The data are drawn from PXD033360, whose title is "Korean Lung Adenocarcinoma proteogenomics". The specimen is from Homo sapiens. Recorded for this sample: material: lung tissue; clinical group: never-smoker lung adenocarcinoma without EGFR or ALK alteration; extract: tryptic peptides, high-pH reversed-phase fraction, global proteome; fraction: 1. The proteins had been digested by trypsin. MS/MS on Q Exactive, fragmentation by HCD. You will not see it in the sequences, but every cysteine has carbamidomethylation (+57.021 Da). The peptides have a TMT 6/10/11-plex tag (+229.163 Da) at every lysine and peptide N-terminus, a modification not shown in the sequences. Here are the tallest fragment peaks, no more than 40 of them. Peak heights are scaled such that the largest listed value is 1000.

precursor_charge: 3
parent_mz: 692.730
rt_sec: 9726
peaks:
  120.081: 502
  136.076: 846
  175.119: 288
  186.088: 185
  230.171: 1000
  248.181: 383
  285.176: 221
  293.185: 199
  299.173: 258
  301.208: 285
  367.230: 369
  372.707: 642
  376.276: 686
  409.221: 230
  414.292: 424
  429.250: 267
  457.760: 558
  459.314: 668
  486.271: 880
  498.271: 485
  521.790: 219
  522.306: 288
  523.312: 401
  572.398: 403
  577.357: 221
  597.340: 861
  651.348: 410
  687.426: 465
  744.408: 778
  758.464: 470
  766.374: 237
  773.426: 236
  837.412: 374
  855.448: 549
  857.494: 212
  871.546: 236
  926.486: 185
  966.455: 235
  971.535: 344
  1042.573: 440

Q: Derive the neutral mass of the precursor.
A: A neutral mass of 2075.168 Da follows from (m/z − 1.00728) × 3.

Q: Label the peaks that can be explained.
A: 230.17: cleaved tag, 486.27: b7++, 597.34: b3, 744.41: b4, 376.28: y1, 459.31: y2-CH4SO, 372.71: b4++, 457.76: b6++, 120.08: imm. F, 498.27: b2, 758.46: y5-CH4SO, 687.43: y4-CH4SO, 1042.57: b8, 572.40: y3-CH4SO, 523.31: y2, 367.23: b1, 971.54: b7, 429.25: b5++, 299.17: b3++, 871.55: y6-CH4SO, 521.79: b8++, 857.49: b5, 186.09: int GGA

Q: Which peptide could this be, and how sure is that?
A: HMVFLGGAVLADIM(ox)K - confident, 99%

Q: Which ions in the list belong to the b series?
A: b1, b2, b3, b4, b5, b6, b7 and b8.